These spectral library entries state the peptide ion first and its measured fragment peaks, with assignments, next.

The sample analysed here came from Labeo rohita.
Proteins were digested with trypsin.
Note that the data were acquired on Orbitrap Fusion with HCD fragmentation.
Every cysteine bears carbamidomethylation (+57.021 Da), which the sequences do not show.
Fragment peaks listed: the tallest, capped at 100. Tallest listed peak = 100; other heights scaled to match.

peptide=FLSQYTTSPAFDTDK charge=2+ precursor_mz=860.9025
101.070 / 15 = imm. Q
102.054 / 6
102.380 / 5
103.115 / 6
110.070 / 11
120.080 / 52 = imm. F
126.054 / 12
127.086 / 8
129.101 / 28 = y1-H2O
130.085 / 9 = y1-NH3
132.075 / 16
135.404 / 9
136.075 / 28 = imm. Y
138.054 / 24
143.080 / 11
143.117 / 11
147.112 / 16 = y1
155.080 / 12
169.095 / 10
171.075 / 13
173.460 / 40
173.479 / 100
175.118 / 20
198.086 / 11
200.137 / 11
201.122 / 10
204.085 / 21
204.133 / 24
211.143 / 12
216.096 / 46
219.111 / 9
226.080 / 15
226.119 / 12
228.132 / 10
233.163 / 69 = a2
243.107 / 21
261.158 / 37 = b2
305.485 / 10
319.158 / 18
323.247 / 9
358.134 / 14
369.181 / 14
379.157 / 17 = internal SQY
408.832 / 9
431.195 / 9
438.130 / 12
450.199 / 32
472.174 / 14
478.210 / 16 = y4
481.200 / 11
488.988 / 11
549.268 / 13
585.258 / 21
625.279 / 11 = y5
647.274 / 12
650.308 / 13
687.322 / 13 = y12++
696.311 / 12 = y6
729.858 / 15
730.375 / 13
764.359 / 13
775.363 / 13 = y7-H2O
793.368 / 65 = y7
817.452 / 15
852.390 / 24 = parent-NH3++
880.399 / 42 = y8
981.451 / 47 = y9
1007.457 / 52
1046.498 / 20
1082.494 / 81 = y10
1090.584 / 13
1091.580 / 17
1092.477 / 23
1100.466 / 13
1118.494 / 21
1124.625 / 13
1135.527 / 20
1245.555 / 70 = y11
1373.634 / 23 = y12
1460.651 / 21 = y13
Estimated confidence: good

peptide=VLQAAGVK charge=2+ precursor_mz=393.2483
101.070 / 11 = imm. Q
102.054 / 4
106.031 / 2
108.816 / 2
110.070 / 7
112.086 / 2
113.655 / 2
114.228 / 2
115.085 / 2 = internal AA-CO
116.070 / 2
119.047 / 3
120.080 / 15
121.592 / 2
127.085 / 9
129.101 / 39 = y1-H2O
130.085 / 21 = y1-NH3
131.117 / 8
136.074 / 39
141.101 / 2
143.080 / 4 = internal AA
143.117 / 4
147.111 / 40 = y1
149.022 / 43
155.080 / 7
155.376 / 2
155.825 / 2
171.111 / 3
172.106 / 4 = internal QA-CO
173.126 / 3
173.460 / 6
173.478 / 18
175.118 / 12
185.091 / 4
185.163 / 100 = a2
197.127 / 5
200.102 / 16 = internal QA
213.158 / 14 = b2
225.122 / 3
226.117 / 5
228.134 / 4 = internal AGV
239.115 / 2
242.147 / 12 = internal LQ
246.179 / 11 = y2
248.460 / 2
254.113 / 7
254.149 / 4
271.138 / 7 = internal QAA
271.174 / 11
278.167 / 4
280.972 / 6
283.139 / 4
299.169 / 7 = internal AAGV
303.201 / 22 = y3
310.149 / 8
311.133 / 14
313.185 / 5 = internal LQA
328.158 / 10 = internal QAAG
335.128 / 7
343.713 / 4 = y7++
353.100 / 6
374.237 / 25 = y4
381.221 / 7
382.208 / 10
399.231 / 5
400.228 / 7
409.217 / 7
410.014 / 3
410.201 / 5
412.251 / 3 = b4
427.226 / 10
445.274 / 44 = y5
555.321 / 19
556.308 / 48 = y6-NH3
559.303 / 6
573.332 / 52 = y6
614.492 / 3
623.303 / 4
651.387 / 4
686.415 / 27 = y7
718.502 / 4
Estimated confidence: firm

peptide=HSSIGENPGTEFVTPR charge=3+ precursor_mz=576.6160
102.054 / 25 = imm. E
110.070 / 40 = imm. H
120.080 / 40 = imm. F
127.085 / 18
129.101 / 40
130.085 / 14
133.042 / 15
136.075 / 51
141.101 / 14
143.117 / 12
147.112 / 36
155.080 / 23
157.133 / 11
169.096 / 15
171.112 / 24
173.091 / 29
173.459 / 23
173.478 / 100
175.117 / 31 = y1
183.148 / 14
185.091 / 10
185.163 / 36
186.122 / 38
199.106 / 22
199.181 / 10
200.102 / 12
201.086 / 16
213.086 / 10
213.159 / 23
215.138 / 11
225.096 / 16 = b2
228.133 / 13 = y4-NH3++
232.110 / 17
235.105 / 14
238.117 / 12
258.107 / 11
260.195 / 11
272.169 / 19 = y2
288.201 / 20
312.190 / 12
312.228 / 11
329.189 / 9
355.068 / 69
373.216 / 22 = y3
403.224 / 12
413.238 / 10
416.222 / 18 = y7-H2O++
425.205 / 13 = b4
472.286 / 26 = y4
482.233 / 13 = b5
493.257 / 29 = y9-H2O++
493.750 / 10 = y9-NH3++
502.260 / 16 = y9++
521.240 / 10
522.260 / 10
525.816 / 28
527.289 / 15
532.266 / 14
565.281 / 14
611.276 / 25 = b6
618.286 / 10
619.349 / 36 = y5
638.394 / 16
640.311 / 10
643.352 / 11
656.861 / 12
657.372 / 10
678.871 / 10
695.328 / 26
695.829 / 32
699.347 / 15
704.348 / 11
711.369 / 11
725.318 / 62 = b7
726.312 / 22
733.306 / 17
739.436 / 17
740.355 / 20
748.391 / 27 = y6
749.380 / 13
752.386 / 12
757.851 / 10
758.858 / 11
766.369 / 20
767.383 / 16
792.377 / 12
839.416 / 16
840.478 / 35
849.440 / 23 = y7
875.442 / 13
888.450 / 19 = y8-H2O
906.461 / 18 = y8
907.438 / 13
908.423 / 10
938.485 / 14
939.481 / 17
951.507 / 30
953.563 / 13
969.425 / 10
985.494 / 14 = y9-H2O
Estimated confidence: firm

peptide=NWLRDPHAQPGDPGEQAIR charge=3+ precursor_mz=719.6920
101.070 / 3 = imm. Q
101.310 / 2
110.070 / 10 = imm. H
115.498 / 2
120.080 / 5
126.054 / 4
127.086 / 4 = internal PG-CO
129.101 / 9
130.085 / 6
132.285 / 2
136.075 / 6
138.054 / 5
143.116 / 2
147.076 / 2
147.111 / 5
153.193 / 2
155.081 / 2 = internal PG
157.096 / 3
157.211 / 2
159.090 / 3 = imm. W
162.173 / 3
171.111 / 2
173.470 / 40
175.105 / 8
175.118 / 8 = y1
179.865 / 3
185.091 / 6
187.069 / 3 = internal GE
200.104 / 3 = internal AQ
201.123 / 3
203.101 / 10
204.085 / 5
209.101 / 4 = internal HA
210.492 / 3
226.117 / 3 = internal QP
235.117 / 25 = internal PH
244.092 / 3
244.165 / 4
260.198 / 3
270.107 / 6 = internal PGD
272.123 / 8
306.154 / 9 = internal PHA
323.179 / 4
337.159 / 4 = internal HAQ
365.155 / 6
385.706 / 4 = y7++
403.193 / 4
406.213 / 6
434.213 / 16 = y8-H2O++
446.230 / 14
460.227 / 17 = b7++
482.257 / 5
487.296 / 4 = y4
495.743 / 9 = b8++
504.267 / 3
520.261 / 11 = y10++
551.298 / 4
559.773 / 13 = b9++
573.226 / 4
613.351 / 8
627.261 / 4
659.327 / 4
660.325 / 43
668.311 / 7 = b5-NH3
685.337 / 100 = b5
688.335 / 6 = y13++
694.328 / 6 = b12++
701.326 / 6
703.322 / 5
711.846 / 7
714.348 / 4
736.862 / 36 = y14++
770.409 / 70 = y7
788.383 / 10
859.423 / 9
919.453 / 6 = b7
942.447 / 6 = y9
974.441 / 9
990.494 / 6 = b8
1039.507 / 46 = y10
1061.470 / 9
1118.525 / 6 = b9
1148.504 / 8
1167.572 / 6 = y11
1177.523 / 5
1235.537 / 17
1238.594 / 14 = y12
Estimated confidence: firm

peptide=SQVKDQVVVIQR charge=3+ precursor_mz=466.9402
101.070 / 8 = imm. Q
102.054 / 8
104.052 / 9
105.065 / 11
110.071 / 7
120.080 / 29
129.065 / 8
129.101 / 85
130.085 / 13
133.060 / 8
136.075 / 13
141.101 / 7
147.112 / 30
155.080 / 14
155.117 / 7
157.060 / 7
157.132 / 27
159.076 / 7
171.148 / 8
173.127 / 43
173.480 / 22
175.118 / 48 = y1
181.060 / 8
183.112 / 10
185.127 / 17
185.164 / 8
186.123 / 16
187.142 / 14
197.127 / 9
200.138 / 29
201.122 / 36
204.132 / 11
215.138 / 11
216.097 / 26 = b2
228.132 / 10
234.144 / 17
235.106 / 40
242.147 / 7
244.092 / 10
254.148 / 17
262.150 / 24
275.138 / 11
286.149 / 17 = y2-NH3
289.161 / 10
291.166 / 15
303.176 / 14 = y2
315.164 / 14 = b3
341.143 / 10
347.227 / 12
379.213 / 7
416.259 / 42 = y3
418.205 / 7
436.736 / 8
443.260 / 11 = b4
445.252 / 13
449.722 / 7
452.225 / 9
454.229 / 11
457.251 / 11
458.240 / 53
462.259 / 9
471.253 / 8 = internal QVKD
491.279 / 14
492.202 / 9
503.289 / 9
514.282 / 10
515.327 / 100 = y4
517.266 / 10
518.269 / 20
542.324 / 7
549.277 / 10
569.253 / 10
571.795 / 15
575.319 / 26
576.315 / 15
590.346 / 26
614.395 / 55 = y5
618.317 / 37
621.243 / 27
631.348 / 11
645.353 / 11
661.384 / 37
662.397 / 7
686.343 / 30 = b6
689.363 / 11
690.363 / 21
704.353 / 29
719.374 / 8
731.346 / 9
734.338 / 43
749.356 / 44
761.397 / 31
762.389 / 7
785.407 / 18 = b7
789.414 / 7
818.427 / 9
821.356 / 54
828.425 / 7
832.439 / 9
956.541 / 13 = y8
Estimated confidence: firm